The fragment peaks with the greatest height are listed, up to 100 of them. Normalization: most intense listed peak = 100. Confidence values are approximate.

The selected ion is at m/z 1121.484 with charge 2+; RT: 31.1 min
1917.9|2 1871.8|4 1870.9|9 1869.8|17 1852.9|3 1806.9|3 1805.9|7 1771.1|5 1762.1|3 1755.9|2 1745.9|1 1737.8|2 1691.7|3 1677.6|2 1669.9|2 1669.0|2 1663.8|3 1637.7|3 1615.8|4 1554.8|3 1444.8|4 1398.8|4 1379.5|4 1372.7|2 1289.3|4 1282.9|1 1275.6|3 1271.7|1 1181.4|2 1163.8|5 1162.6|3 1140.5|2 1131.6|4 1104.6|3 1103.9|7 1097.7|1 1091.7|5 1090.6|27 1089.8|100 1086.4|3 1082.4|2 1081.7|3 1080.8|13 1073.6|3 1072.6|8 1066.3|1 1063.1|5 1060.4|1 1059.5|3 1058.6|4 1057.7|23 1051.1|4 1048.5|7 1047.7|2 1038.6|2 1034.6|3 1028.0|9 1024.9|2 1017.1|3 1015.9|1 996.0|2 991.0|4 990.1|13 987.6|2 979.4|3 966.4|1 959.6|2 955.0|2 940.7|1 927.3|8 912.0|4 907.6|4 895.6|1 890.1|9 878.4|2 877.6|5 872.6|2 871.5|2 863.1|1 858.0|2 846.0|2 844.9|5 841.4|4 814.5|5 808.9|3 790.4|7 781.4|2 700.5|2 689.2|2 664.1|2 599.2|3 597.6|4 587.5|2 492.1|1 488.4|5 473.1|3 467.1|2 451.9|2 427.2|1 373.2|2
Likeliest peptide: STHM(+15.99)TDEM(+15.99)DKYGNIVDPEK
How sure: 90%
Modified residues: oxidation on M4 and oxidation on M8
Theoretical neutral mass: 2240.9566 Da
Intensity explained: 16%
Cleavages seen: 8 of 18
Species: Butyrivibrio fibrisolvens
Neutral mass: 2240.953 Da
Stretches of unproven order: S1-D6, E7-D9, I14-V15, P17-K19
Labelled peaks:
ion	m/z
y3	373.2
y4	488.4
y6	700.5
y7	814.5
y8	871.5
y9	1034.6
y10	1162.6
b6	689.2
b9	1080.8
b16	1869.8
b14-H2O	1637.7
b16-NH3	1852.9
a7	790.4
b9 iso1	1081.7
b16 iso1	1870.9

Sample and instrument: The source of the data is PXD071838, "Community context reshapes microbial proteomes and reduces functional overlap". Digestion was done with trypsin. Method used for fragmentation: CID. Fragments were measured at unit resolution, so match them within 0.5 m/z.